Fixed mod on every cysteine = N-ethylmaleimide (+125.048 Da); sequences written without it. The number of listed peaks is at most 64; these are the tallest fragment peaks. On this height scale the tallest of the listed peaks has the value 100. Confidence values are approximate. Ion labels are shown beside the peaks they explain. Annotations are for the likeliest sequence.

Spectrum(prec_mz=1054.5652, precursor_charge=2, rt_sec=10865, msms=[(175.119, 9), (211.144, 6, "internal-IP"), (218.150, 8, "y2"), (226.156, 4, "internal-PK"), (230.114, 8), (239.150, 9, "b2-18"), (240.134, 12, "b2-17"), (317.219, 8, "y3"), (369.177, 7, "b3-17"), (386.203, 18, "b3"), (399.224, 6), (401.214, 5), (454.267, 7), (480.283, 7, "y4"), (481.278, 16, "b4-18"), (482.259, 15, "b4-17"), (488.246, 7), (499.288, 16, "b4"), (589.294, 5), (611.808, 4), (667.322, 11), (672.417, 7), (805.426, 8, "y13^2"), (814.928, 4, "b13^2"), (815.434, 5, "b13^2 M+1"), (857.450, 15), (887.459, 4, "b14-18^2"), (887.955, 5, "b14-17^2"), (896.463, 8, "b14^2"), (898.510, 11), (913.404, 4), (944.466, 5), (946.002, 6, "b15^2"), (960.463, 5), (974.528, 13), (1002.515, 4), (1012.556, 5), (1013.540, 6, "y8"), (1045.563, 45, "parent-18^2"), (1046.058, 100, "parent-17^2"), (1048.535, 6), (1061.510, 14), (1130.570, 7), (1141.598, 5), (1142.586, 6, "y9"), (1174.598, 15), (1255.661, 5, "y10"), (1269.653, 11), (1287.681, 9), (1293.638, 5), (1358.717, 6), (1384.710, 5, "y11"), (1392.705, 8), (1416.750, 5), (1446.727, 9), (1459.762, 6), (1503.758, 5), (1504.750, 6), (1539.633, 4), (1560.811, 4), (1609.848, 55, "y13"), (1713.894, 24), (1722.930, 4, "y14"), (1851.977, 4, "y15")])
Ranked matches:
- QKEIPKELEEYLQYVAK 99%
Modified residues: none
Molecular formula: C97H154N22O30
Calculated mass: 2107.1201 Da
Precursor mass error: -2.0 ppm
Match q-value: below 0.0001
From protein: Serine/threonine-protein phosphatase 4 regulatory subunit 2 (PPP4R2r, Q9W2U4)
Location: 22-38
Taxon: Drosophila melanogaster
Precursor neutral mass: 2107.116 Da

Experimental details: Sample species: Drosophila melanogaster. Conditions of this sample: strain: S2R+; material: cells; genotype: control knockdown (lacZ dsRNA). Digested with trypsin. These are HCD spectra acquired on Q Exactive Plus.